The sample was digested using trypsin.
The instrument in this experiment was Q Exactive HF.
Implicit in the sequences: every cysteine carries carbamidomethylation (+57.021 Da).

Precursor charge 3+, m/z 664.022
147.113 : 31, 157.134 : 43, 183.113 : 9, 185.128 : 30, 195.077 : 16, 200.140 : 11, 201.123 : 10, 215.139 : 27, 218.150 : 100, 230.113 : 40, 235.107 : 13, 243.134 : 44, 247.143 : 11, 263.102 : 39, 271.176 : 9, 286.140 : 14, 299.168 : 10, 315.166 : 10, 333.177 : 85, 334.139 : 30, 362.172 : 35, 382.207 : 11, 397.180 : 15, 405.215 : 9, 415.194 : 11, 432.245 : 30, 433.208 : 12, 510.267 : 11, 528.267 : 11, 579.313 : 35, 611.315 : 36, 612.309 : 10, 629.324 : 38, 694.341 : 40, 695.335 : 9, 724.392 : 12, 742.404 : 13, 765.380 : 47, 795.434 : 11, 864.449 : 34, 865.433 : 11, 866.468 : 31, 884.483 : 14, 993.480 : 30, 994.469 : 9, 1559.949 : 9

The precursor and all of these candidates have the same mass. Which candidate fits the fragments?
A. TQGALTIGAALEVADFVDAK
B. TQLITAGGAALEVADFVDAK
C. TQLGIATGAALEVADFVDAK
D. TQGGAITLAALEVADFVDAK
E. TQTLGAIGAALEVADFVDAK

D: TQGGAITLAALEVADFVDAK.

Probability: 99%
Matched peaks: y1 at 147.113, int AI-CO at 157.134, int AI at 185.128, y2-H2O at 200.140, y2-NH3 at 201.123, int IT at 215.139, y2 at 218.150, b2 at 230.113, int DF-CO at 235.107, int LE at 243.134, int FV at 247.143, int DF at 263.102, int VAD at 286.140, y3-H2O at 315.166, y3 at 333.177, int ADF at 334.139, int DFV at 362.172, b5-H2O at 397.180, b5 at 415.194, y4 at 432.245, int VADF at 433.208, b6-H2O at 510.267, y5 at 579.313, b7-H2O at 611.315, b7 at 629.324, y6 at 694.341, b8-H2O at 724.392, b8 at 742.404, y7 at 765.380, b9-H2O at 795.434, y8 at 864.449, b10-H2O at 866.468, b10 at 884.483, y9 at 993.480